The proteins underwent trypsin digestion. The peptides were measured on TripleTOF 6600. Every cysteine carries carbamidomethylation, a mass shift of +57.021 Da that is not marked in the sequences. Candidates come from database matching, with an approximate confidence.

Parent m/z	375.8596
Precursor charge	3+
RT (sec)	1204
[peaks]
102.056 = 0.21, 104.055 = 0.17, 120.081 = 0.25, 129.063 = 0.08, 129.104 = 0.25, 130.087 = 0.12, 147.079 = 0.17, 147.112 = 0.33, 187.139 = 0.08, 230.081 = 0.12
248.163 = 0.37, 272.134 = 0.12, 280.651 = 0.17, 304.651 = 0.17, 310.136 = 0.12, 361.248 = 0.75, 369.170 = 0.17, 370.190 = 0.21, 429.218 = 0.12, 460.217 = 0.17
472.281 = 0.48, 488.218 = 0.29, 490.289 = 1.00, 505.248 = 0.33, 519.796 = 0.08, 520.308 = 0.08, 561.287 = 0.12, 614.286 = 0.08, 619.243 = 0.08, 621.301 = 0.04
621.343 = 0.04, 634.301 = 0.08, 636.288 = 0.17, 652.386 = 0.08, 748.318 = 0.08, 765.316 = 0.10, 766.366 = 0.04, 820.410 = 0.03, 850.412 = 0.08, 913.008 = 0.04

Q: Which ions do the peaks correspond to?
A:
m/z 147.11: y1 +K
m/z 248.16: y2 +T
m/z 361.25: y3 +L
m/z 490.29: y4 +E
m/z 621.34: y5 +M
m/z 850.41: y7 +DN
m/z 505.25: b4
m/z 636.29: b5 +M
m/z 765.32: b6 +E
m/z 129.10: y1-H2O
m/z 130.09: y1-NH3
m/z 472.28: y4-H2O
m/z 488.22: b4-NH3
m/z 619.24: b5-NH3
m/z 310.14: b5-NH3^2
m/z 748.32: b6-NH3
m/z 370.19: precursor-NH3^3
m/z 230.08: int DN
m/z 102.06: Imm-E
m/z 104.06: Imm-M
m/z 120.08: Imm-F

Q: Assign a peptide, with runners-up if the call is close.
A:
1. FKDNMELTK [very high, 99%]

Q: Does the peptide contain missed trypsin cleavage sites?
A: 1: after K2.

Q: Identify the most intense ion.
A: m/z 490.289: y4, the last 4 residues (ELTK), charge 1+.

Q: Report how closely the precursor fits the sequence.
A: That is an error of +3.0 ppm, since the calculated m/z is 375.8585.